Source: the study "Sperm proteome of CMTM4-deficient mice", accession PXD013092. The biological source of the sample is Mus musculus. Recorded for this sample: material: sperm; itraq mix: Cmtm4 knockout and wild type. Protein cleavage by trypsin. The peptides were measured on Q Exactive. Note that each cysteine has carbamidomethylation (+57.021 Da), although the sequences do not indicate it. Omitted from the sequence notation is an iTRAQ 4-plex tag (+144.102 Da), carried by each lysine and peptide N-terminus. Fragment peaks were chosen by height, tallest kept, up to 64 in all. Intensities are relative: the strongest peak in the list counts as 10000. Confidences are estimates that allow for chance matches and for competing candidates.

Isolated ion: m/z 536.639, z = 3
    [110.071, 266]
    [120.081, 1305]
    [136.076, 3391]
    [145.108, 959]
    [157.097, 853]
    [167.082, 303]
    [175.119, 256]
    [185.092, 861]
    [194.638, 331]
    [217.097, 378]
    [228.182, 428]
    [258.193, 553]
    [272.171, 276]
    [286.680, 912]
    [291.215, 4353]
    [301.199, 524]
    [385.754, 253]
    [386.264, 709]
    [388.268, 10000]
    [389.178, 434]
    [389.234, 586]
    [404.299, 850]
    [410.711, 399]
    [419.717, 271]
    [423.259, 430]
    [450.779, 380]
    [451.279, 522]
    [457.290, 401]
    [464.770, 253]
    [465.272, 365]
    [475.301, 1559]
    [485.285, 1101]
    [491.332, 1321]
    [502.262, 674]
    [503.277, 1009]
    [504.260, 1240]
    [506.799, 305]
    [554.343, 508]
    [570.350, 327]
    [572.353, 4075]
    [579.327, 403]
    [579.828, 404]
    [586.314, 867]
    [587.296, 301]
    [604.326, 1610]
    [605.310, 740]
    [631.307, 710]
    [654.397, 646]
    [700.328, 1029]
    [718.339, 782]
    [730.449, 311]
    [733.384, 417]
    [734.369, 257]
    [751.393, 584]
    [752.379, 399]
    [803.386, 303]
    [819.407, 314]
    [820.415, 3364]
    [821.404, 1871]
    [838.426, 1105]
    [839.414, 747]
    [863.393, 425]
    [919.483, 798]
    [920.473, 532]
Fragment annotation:
291.215,y1 +K
388.268,y2 +P
194.638,y2^2
475.301,y3 +S
572.353,y4 +P
286.680,y4^2
258.193,b1 +I
389.234,b2 +M
503.277,b3 +N
604.326,b4 +T
751.393,b5 +F
838.426,b6 +S
457.290,y3-18
554.343,y4-18
654.397,y5-17
586.314,b4-18
587.296,b4-17
733.384,b5-18
734.369,b5-17
820.415,b6-18
821.404,b6-17
919.483,b7-18
920.473,b7-17
157.097,internal PS-28
167.082,internal PS-18
185.092,internal PS
120.081,imm(F)
145.108,whole tag
Proposed peptide: IMNTFSVVPSPK
Assignment confidence: confident, 99%
Backbone bonds with an ion: 10 of 11
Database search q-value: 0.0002
Order taken from the database: none